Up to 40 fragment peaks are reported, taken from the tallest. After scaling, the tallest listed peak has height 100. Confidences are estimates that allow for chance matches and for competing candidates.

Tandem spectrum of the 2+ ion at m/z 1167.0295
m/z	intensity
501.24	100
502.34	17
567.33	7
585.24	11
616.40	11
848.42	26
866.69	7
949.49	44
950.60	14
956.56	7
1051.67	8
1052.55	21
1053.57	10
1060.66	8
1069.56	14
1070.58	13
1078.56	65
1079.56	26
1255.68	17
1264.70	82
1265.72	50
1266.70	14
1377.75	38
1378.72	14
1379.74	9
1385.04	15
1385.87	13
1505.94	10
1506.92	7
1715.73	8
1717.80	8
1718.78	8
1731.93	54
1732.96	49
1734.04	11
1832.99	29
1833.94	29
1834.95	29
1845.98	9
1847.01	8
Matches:
1) GLGEMNPEQLWETTMDPQTR (99%)
Elemental formula: C98H153N27O35S2 | Explained intensity: 86% | Bond coverage: 10 of 19 | Measured neutral mass: 2332.044 Da | Order not fixed by the main ion series: G1-M5, P7-E8, T14-M15, P17-R20
Peak assignments:
501.24	100	y4
502.34	17	y4 isotope
567.33	7	?
585.24	11	b6-NH3
616.40	11	y5
848.42	26	y7
866.69	7	y14++
949.49	44	y8
950.60	14	y8 isotope
956.56	7	b9
1051.67	8	b10-H2O
1052.55	21	b10-NH3
1053.57	10	?
1060.66	8	y9-H2O
1069.56	14	b10
1070.58	13	?
1078.56	65	y9
1079.56	26	y9 isotope
1255.68	17	b11
1264.70	82	y10
1265.72	50	y10 isotope
1266.70	14	?
1377.75	38	y11
1378.72	14	y11 isotope
1379.74	9	?
1385.04	15	?
1385.87	13	?
1505.94	10	y12
1506.92	7	y12 isotope
1715.73	8	?
1717.80	8	b15
1718.78	8	b15 isotope
1731.93	54	y14
1732.96	49	y14 isotope
1734.04	11	?
1832.99	29	b16
1833.94	29	b16 isotope
1834.95	29	?
1845.98	9	y15
1847.01	8	y15 isotope

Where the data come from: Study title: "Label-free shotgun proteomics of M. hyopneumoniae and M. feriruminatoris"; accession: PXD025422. The study's record names Mesomycoplasma hyopneumoniae 232 and Mycoplasma feriruminatoris. Sample conditions: strain: 232; material: cells; medium: Hayflick medium without glucose with 0.5% sodium pyruvate; time: 48 h growth. Proteolytic enzyme: trypsin. Fragment spectra were generated by CID and measured on LTQ Orbitrap Velos. MS2 resolution: low (0.5 m/z tolerance).